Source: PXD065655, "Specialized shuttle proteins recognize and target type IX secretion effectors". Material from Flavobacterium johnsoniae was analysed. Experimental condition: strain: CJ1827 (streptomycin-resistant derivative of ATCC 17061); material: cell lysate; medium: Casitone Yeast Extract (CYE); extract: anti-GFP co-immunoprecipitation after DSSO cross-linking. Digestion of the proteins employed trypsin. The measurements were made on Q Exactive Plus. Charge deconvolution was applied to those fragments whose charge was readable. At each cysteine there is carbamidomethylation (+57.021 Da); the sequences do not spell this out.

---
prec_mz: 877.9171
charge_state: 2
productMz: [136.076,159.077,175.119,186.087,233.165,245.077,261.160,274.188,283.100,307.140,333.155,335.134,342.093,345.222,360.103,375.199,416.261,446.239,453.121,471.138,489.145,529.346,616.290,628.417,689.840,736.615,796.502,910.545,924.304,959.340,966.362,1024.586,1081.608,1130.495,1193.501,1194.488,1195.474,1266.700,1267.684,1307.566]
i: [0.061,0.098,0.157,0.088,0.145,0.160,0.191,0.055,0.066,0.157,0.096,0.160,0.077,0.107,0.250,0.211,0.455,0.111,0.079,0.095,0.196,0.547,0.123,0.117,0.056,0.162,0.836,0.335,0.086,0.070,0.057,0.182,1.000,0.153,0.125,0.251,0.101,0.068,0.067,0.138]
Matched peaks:
ion	m/z
y1	175.119
int(GQ)	186.087
b2	245.077
y2	274.188
b3-H2O	342.093
y3	345.222
b3	360.103
y4	416.261
b4-H2O	471.138
b4	489.145
y5	529.346
y6	628.417
y8	796.502
y9	910.545
b9	959.340
y10	1024.586
y11	1081.608
y13	1266.700
Ranking:
  (+27.99)-TDDEGQGNNPAVIAAVR	weak, 55%
  T(+27.99)DDEGQGNNPAVIAAVR	very weak, 25%
Precursor neutral mass: 1753.820 Da